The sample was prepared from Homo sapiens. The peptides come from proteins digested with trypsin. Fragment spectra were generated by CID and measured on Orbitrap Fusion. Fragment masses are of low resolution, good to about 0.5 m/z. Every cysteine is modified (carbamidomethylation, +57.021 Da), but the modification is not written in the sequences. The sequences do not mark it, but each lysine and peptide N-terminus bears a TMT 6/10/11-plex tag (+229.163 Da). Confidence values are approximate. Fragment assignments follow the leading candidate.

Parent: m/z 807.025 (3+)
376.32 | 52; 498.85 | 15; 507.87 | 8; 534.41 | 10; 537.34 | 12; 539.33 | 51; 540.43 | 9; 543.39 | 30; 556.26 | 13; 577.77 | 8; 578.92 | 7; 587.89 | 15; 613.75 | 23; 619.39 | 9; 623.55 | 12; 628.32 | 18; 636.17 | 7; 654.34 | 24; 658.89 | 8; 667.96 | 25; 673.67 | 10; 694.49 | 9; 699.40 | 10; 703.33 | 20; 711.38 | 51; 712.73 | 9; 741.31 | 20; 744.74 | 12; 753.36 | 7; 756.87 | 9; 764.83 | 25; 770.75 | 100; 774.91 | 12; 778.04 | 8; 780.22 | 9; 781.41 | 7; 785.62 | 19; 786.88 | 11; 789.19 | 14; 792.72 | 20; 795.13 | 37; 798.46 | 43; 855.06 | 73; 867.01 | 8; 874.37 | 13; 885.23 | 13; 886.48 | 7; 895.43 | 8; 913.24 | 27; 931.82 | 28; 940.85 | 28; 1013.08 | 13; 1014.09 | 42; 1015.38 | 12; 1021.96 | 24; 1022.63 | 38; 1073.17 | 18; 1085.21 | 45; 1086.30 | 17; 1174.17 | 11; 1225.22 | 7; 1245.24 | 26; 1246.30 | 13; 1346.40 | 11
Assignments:
376.32 y1
534.41 b8-H2O++
537.34 y7++
539.33 y2
540.43 y2 M+1
543.39 b8++
556.26 b2
587.89 y8++
623.55 b9++
636.17 y3-H2O
654.34 y3
667.96 y9++
673.67 b10++
703.33 y10++
711.38 y4
741.31 b4
744.74 b11-H2O++
798.46 y5 or b5
855.06 b13++
874.37 b14-H2O++
885.23 b6
913.24 y6
940.85 b15++
1014.09 y16++
1022.63 b16++
1346.40 b10
Best match: YYGQGSEACTCDSGDYK
Conf.: near certain, 99%
Monoisotopic mass: 2418.0510 Da; Explained intensity: 51%; Bond coverage: 13 of 16; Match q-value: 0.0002; Protein match: Extracellular sulfatase Sulf-2 (SULF2, Q8IWU5); Order not shown by the fragments: G3-Q4, G5-S6, D12-S13